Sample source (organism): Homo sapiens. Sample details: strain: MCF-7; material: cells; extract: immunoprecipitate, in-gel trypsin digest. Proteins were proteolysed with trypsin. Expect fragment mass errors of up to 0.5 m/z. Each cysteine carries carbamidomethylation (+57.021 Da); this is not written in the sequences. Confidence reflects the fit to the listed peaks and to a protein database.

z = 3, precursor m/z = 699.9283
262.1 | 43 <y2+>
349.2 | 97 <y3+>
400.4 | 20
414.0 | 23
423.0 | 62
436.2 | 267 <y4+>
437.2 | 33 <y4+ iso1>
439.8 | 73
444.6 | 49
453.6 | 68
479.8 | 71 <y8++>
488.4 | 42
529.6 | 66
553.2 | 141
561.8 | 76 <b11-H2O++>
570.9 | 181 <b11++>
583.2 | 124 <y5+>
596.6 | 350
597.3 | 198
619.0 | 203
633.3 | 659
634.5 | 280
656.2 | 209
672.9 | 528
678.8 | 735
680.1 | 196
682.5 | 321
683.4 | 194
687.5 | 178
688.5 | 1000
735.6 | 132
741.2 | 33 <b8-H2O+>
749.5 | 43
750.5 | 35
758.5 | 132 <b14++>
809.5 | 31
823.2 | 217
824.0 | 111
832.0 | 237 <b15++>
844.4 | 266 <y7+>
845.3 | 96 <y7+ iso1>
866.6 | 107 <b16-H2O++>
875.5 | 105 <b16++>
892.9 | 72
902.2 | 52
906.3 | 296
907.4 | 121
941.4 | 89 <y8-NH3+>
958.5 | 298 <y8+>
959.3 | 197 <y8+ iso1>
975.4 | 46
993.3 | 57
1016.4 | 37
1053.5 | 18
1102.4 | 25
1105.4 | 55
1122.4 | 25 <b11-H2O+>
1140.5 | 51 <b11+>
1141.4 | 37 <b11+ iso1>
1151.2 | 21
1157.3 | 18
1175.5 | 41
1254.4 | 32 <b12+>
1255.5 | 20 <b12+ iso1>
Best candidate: GGHM[+31.9898]DDGGYSMNFNM[+15.9949]SSSR
How sure: 0.30
Competing matches: GGHMDDGGYSM[+31.9898]NFNM[+15.9949]SSSR [0.05]
Same sequence; the site is what is uncertain.
Measured neutral mass: 2096.763 Da